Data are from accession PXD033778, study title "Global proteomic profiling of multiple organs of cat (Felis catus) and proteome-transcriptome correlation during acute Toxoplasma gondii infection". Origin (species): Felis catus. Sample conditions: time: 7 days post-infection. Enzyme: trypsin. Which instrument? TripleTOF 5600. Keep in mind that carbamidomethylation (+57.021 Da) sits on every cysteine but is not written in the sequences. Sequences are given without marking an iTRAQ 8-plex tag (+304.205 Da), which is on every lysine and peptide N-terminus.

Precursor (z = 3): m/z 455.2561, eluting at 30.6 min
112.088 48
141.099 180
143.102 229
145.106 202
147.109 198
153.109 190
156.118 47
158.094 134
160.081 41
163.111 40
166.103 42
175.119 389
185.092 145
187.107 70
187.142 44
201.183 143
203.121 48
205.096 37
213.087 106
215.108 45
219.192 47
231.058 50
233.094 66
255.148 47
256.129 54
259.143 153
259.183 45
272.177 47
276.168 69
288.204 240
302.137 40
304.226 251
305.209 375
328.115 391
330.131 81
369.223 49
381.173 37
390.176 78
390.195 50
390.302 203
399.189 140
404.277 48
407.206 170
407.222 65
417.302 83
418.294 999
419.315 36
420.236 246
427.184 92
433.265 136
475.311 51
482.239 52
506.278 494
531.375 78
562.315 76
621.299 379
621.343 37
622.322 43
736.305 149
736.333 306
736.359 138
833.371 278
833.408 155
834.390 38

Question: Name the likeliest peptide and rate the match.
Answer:
1. LIPDDVMTR [0.99]

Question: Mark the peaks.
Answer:
158.094,y1-NH3
175.119,y1
185.092,int(PD-CO)
213.087,int(PD)
233.094,int(MT)
259.143,y2-NH3
276.168,y2
328.115,int(PDD)
330.131,int(DDV)
390.176,y3-NH3
390.302,a1
407.206,y3
418.294,b1
427.184,int(PDDV)
506.278,y4
531.375,b2
621.299,y5
736.333,y6
833.371,y7

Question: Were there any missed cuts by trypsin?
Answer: No missed sites.

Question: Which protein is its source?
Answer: GTP:AMP phosphotransferase AK3, mitochondrial (AK3, A0ABI7WSE2), residues 65 to 73.

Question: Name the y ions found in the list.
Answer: y1, y2, y3, y4, y5, y6 and y7.